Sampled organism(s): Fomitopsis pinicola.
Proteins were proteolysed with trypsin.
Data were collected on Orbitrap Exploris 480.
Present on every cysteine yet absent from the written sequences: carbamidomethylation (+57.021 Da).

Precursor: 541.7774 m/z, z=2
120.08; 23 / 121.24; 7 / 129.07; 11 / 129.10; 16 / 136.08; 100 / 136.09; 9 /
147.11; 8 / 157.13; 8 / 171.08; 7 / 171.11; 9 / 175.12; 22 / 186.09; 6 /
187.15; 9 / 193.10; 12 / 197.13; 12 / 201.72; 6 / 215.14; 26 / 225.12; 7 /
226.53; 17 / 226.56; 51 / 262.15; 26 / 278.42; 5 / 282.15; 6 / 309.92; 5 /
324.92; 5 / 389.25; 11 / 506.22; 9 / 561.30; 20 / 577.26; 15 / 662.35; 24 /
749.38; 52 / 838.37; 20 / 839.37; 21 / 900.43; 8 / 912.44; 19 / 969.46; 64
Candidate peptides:
1) IGYSTGDTLR [confident]
Modifications: none
Formula: C46H75N13O17
Theoretical neutral mass: 1081.5404 Da
Precursor error: -0.1 ppm
Matched intensity: 55%
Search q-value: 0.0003
From protein: AMP-dependent synthetase/ligase domain-containing protein (FOMPIDRAFT_1021105, S8G738)
Assignments:
136.08,Imm-Y
171.11,b2
175.12,y1
187.15,internal TL-CO
197.13,internal TL-H2O
215.14,internal TL
389.25,y3
561.30,y5
662.35,y6
749.38,y7
912.44,y8
969.46,y9